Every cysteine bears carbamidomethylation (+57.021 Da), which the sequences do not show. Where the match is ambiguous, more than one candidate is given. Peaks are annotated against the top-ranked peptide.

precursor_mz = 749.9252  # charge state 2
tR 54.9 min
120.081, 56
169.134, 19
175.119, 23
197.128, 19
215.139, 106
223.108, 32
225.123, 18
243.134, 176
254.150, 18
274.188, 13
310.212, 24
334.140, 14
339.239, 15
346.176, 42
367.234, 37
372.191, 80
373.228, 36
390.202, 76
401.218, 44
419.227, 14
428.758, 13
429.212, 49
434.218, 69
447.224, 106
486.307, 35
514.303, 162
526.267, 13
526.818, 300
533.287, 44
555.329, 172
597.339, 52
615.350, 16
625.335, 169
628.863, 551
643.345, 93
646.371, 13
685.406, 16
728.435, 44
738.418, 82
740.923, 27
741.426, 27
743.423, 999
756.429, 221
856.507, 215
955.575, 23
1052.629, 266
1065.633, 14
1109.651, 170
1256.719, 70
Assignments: y1 at 175.119, y2 at 274.188, y3 at 434.218, y4 at 533.287, y5 at 646.371, y6 at 743.423, y7 at 856.507, y7^2 at 428.758, y8 at 955.575, y9 at 1052.629, y9^2 at 526.818, y10 at 1109.651, y10^2 at 555.329, y11 at 1256.719, y11^2 at 628.863, y12^2 at 685.406, b2 at 243.134, b3 at 390.202, b4 at 447.224, b6 at 643.345, b7 at 756.429, b10 at 1065.633, b2-H2O at 225.123, b3-H2O at 372.191, b4-H2O at 429.212, b5-H2O at 526.267, b6-H2O at 625.335, b7-H2O at 738.418, a2 at 215.139, a4 at 419.227, a6 at 615.350, a7 at 728.435, precursor-H2O^2 at 740.923, internal PV-CO at 169.134, internal PV at 197.128, internal GPV at 254.150, internal PVL at 310.212, internal GPVL at 367.234, internal FGPV at 401.218, imm. F at 120.081, precursor-H2O^2 iso1 at 741.426
Peptide matches:
- EIFGPVLPIVCVR (prob. 99%)
PTMs: only the fixed ones
Theoretical neutral mass: 1497.8378 Da
Precursor mass error: -1.3 ppm
Share of listed intensity explained: 92%
Order taken from the database: none

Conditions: Fragmentation type: HCD. The sample consists of synthetic peptides.